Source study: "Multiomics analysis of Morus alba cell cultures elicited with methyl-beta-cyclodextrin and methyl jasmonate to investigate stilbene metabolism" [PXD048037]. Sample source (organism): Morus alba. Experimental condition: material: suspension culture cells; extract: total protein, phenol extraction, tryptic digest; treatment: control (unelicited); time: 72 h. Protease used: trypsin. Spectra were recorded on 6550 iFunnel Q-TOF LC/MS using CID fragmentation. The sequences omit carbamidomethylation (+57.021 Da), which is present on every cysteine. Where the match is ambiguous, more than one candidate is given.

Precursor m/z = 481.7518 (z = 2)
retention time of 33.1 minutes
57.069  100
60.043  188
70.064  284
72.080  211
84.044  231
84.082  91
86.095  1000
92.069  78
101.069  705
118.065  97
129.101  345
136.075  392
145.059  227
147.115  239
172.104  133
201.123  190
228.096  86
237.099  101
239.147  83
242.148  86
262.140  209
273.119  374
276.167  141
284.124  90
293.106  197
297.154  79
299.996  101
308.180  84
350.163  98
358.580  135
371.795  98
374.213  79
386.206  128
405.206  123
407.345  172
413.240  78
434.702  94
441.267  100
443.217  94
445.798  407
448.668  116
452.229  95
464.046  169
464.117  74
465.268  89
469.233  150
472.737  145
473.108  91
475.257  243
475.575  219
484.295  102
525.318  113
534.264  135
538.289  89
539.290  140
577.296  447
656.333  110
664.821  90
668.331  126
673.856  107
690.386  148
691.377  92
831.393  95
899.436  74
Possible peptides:
#1 SGQLPADFK (prob. 0.95)
Matched intensity: 36%
Backbone bonds with an ion: 4 of 8
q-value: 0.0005
Observed mass: 961.489 Da
Order not shown by the fragments: S1-G2, P5-F8
Assignments:
147.115	y1
577.296	y5
690.386	y6
145.059	b2
273.119	b3
386.206	b4
129.101	y1-H2O
60.043	a1
472.737	precursor-H2O^2
284.124	internal PAD
70.064	immonium P
84.044	immonium Q-NH3
84.082	immonium K-NH3
86.095	immonium L/I